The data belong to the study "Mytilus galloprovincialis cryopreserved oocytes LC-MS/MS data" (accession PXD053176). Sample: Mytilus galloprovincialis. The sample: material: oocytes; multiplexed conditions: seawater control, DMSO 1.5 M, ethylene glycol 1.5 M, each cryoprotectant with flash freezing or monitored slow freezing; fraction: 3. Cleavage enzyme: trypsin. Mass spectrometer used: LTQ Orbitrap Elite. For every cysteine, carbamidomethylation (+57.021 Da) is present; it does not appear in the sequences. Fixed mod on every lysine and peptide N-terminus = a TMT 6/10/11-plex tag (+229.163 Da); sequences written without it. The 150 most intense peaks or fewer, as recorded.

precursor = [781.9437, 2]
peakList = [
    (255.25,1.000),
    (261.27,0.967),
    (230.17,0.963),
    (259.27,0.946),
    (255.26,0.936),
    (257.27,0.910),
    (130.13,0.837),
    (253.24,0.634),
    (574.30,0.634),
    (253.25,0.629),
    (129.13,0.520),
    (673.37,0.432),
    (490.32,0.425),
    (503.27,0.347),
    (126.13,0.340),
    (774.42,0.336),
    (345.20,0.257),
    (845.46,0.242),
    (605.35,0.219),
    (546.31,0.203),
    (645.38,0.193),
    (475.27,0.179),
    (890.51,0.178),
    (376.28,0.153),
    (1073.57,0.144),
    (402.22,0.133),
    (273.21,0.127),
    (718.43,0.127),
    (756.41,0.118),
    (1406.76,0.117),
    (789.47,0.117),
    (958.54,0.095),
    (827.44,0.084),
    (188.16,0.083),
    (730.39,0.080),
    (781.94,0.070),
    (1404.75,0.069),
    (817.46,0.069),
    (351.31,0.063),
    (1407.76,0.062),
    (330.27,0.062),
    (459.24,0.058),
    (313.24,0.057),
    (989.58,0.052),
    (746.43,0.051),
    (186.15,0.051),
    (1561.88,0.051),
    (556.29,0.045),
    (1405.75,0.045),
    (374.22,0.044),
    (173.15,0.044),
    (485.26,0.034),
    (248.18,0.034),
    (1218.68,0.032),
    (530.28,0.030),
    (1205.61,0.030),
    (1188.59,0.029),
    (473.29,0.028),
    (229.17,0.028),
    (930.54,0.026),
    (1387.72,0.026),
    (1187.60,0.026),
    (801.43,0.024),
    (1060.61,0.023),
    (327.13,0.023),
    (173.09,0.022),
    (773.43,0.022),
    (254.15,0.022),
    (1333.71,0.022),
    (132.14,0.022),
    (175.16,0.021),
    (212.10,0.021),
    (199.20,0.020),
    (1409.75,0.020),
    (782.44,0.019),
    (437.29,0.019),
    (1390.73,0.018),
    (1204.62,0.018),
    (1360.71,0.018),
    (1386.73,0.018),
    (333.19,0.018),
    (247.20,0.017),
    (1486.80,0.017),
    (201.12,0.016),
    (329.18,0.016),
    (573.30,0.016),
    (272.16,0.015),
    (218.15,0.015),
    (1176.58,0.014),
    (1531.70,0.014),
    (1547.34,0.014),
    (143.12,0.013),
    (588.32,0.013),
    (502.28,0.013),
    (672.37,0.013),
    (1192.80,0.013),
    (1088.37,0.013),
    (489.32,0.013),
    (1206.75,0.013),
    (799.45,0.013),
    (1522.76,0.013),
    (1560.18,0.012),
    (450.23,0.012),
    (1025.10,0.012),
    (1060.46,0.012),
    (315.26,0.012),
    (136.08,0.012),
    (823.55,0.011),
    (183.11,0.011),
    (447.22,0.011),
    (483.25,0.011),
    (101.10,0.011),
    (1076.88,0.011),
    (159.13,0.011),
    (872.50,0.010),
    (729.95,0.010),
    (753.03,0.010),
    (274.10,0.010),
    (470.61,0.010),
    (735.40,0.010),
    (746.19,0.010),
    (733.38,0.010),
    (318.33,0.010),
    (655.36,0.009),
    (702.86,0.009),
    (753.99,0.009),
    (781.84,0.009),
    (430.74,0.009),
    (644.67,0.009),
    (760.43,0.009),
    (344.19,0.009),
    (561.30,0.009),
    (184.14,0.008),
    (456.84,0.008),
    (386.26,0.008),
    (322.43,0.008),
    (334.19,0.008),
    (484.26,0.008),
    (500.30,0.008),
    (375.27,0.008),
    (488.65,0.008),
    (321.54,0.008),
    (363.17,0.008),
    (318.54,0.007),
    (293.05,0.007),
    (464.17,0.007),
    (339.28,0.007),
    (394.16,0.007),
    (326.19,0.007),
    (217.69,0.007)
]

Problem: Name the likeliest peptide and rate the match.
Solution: DGTAVTAIDNK, probability 0.99

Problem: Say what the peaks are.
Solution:
  126.13 tag reporter
  129.13 tag reporter
  130.13 tag reporter
  230.17 tag ion
  254.15 internal TAV-H2O
  272.16 internal TAV
  329.18 internal GTAV
  345.20 b(1)
  374.22 a(2)
  376.28 y(1)
  402.22 b(2)
  473.29 y(2)-NH3
  475.27 a(3)
  485.26 b(3)-H2O
  490.32 y(2)
  503.27 b(3)
  546.31 a(4)
  556.29 b(4)-H2O
  574.30 b(4)
  588.32 y(3)-NH3
  605.35 y(3)
  645.38 a(5)
  655.36 b(5)-H2O
  673.37 b(5)
  718.43 y(4)
  746.43 a(6)
  756.41 b(6)-H2O
  773.43 precursor-NH3++
  774.42 b(6)
  781.94 precursor++
  782.44 precursor++ iso1
  789.47 y(5)
  817.46 a(7)
  827.44 b(7)-H2O
  845.46 b(7)
  872.50 y(6)-H2O
  890.51 y(6)
  930.54 a(8)
  958.54 b(8)
  989.58 y(7)
  1073.57 b(9)
  1187.60 b(10)
  1218.68 y(10)

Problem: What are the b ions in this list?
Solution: b1, b2, b3, b4, b5, b6, b7, b8, b9 and b10.